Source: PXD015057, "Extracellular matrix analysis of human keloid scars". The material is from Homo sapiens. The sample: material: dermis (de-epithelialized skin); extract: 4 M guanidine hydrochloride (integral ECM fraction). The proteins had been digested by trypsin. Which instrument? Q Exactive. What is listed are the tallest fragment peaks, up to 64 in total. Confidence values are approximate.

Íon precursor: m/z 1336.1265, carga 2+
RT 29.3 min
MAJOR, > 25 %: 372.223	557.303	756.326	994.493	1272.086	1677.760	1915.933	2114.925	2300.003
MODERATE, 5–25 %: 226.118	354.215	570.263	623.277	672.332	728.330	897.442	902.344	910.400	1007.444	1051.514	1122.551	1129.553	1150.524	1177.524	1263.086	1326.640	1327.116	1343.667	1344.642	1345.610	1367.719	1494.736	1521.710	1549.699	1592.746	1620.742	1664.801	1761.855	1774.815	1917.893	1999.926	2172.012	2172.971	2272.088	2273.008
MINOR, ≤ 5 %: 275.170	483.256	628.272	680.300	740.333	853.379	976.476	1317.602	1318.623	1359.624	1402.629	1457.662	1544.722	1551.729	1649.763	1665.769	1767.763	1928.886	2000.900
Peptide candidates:
- GAP[Oxidation]GDRGEPGPP[Oxidation]GPAGFAGPPGADGQPGAK | uncertain, 60%
Neutral mass: 2670.238 Da
Interpreted peaks: int(QP) (226.118), y3+ (275.170), y4-H2O+ (354.215), y4+ (372.223), y5-NH3+ (483.256), y6+ (557.303), b6+ (570.263), int(P[Oxidation]GDRGE) (628.272), y7+ (672.332), a8+ (728.330), b8+ (756.326), b9+ (853.379), y10+ (897.442), b10+ (910.400), y11-H2O+ (976.476), y11+ (994.493), b11+ (1007.444), y12+ (1051.514), y13+ (1122.551), y25++ (1129.553), b26++ (1150.524), b13+ (1177.524), b29++ (1263.086), y28++ (1272.086), y15+ (1326.640), parent-H2O++ (1327.116), b15+ (1345.610), b16+ (1402.629), y17+ (1494.736), a17+ (1521.710), b17+ (1549.699), a18+ (1592.746), b18+ (1620.742), a19+ (1649.763), y19+ (1664.801), b19+ (1677.760), y20+ (1761.855), b20+ (1774.815), y22+ (1915.933), b22+ (1928.886), b23+ (1999.926)